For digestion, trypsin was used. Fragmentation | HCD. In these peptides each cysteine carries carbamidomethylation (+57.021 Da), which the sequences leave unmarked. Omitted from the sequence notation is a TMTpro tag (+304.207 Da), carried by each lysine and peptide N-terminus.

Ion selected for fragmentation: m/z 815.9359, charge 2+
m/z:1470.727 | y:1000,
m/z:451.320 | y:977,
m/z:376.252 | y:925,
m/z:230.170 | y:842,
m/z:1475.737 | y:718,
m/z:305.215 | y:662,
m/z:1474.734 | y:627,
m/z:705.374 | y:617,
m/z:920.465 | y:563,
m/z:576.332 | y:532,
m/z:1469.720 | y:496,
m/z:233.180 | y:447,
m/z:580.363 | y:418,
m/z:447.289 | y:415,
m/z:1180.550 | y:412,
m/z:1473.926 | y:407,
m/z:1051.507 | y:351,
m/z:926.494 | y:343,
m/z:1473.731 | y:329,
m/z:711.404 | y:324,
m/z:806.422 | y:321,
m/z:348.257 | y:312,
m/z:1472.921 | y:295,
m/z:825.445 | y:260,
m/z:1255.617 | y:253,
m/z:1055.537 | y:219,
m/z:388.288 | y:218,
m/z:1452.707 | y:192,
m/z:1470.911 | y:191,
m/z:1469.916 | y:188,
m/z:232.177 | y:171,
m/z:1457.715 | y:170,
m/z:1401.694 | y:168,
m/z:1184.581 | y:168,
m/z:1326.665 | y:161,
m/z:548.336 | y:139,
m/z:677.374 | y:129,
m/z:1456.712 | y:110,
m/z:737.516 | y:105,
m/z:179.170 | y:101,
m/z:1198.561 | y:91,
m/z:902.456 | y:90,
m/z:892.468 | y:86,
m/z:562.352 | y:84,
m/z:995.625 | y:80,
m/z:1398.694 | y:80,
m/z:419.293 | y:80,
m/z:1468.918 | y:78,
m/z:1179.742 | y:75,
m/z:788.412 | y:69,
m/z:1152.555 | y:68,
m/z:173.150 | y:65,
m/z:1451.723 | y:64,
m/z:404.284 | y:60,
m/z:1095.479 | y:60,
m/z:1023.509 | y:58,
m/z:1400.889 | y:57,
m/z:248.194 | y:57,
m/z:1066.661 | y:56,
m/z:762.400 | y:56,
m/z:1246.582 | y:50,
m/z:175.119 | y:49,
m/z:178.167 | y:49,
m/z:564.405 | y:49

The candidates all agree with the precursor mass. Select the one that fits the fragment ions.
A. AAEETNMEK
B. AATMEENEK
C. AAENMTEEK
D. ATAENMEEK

A
A count of matched b and y ions gives 16 for A, 9 for B, 10 for C and 8 for D.

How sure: firm
Matched peaks: y1 +K = 451.320; y2 +E = 580.363; y3 +M = 711.404; y4 +N = 825.445; y5 +T = 926.494; y6 +E = 1055.537; y7 +E = 1184.581; y8 +A = 1255.617; b1 +A = 376.252; b2 +A = 447.289; b3 +E = 576.332; b4 +E = 705.374; b5 +T = 806.422; b6 +N = 920.465; b7 +M = 1051.507; b8 +E = 1180.550; y2-H2O = 562.352; b5-H2O = 788.412; b6-H2O = 902.456; a1 = 348.257; a2 = 419.293; a3 = 548.336; a6 = 892.468; a7 = 1023.509; a8 = 1152.555; cleaved tag = 305.215